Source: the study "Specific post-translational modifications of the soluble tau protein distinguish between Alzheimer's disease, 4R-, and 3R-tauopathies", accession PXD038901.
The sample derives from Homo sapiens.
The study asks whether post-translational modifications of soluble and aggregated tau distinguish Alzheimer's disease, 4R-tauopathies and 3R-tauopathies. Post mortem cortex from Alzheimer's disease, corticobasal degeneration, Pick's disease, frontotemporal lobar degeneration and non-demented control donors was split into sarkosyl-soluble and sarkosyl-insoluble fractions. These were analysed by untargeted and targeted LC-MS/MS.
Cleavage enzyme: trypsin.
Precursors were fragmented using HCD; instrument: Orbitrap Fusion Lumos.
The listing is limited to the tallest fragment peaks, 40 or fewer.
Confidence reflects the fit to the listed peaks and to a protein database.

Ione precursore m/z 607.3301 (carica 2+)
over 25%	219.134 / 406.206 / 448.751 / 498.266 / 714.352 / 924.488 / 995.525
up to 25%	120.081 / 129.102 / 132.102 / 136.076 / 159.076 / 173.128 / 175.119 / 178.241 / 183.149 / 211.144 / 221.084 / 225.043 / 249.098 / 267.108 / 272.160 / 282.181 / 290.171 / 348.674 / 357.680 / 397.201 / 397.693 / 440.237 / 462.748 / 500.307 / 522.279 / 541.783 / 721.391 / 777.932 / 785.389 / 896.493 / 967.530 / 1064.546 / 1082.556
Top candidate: GRPTSTNPIASI (confidence 85%); alternatively none of these (confidence 15%)
PTMs: none
Formula: C51H88N16O18
Theoretical neutral mass: 1212.6463 Da
Mass error: -0.5 ppm
Cleavages seen: 5 of 11
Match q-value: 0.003
Protein match: Isocitrate dehydrogenase [NADP], mitochondrial (IDH2, P48735)
Taxon: Homo sapiens
Neutral mass: 1212.646 Da
Termini: one end was not made by the enzyme
Residues whose order the peaks leave open: G1-N7
Ions assigned:
132.102,y1
159.076,int AS
183.149,int PI-CO
211.144,int PI
219.134,y2
272.160,y3-H2O
282.181,int PIA
290.171,y3
348.674,b7-H2O²⁺
357.680,b7²⁺
397.201,b8-H2O²⁺
397.693,b8-NH3²⁺
406.206,b8²⁺
462.748,b9²⁺
498.266,b10²⁺
500.307,y5
541.783,b11²⁺
714.352,b7
896.493,a9
924.488,b9
967.530,a10
995.525,b10
1064.546,b11-H2O
1082.556,b11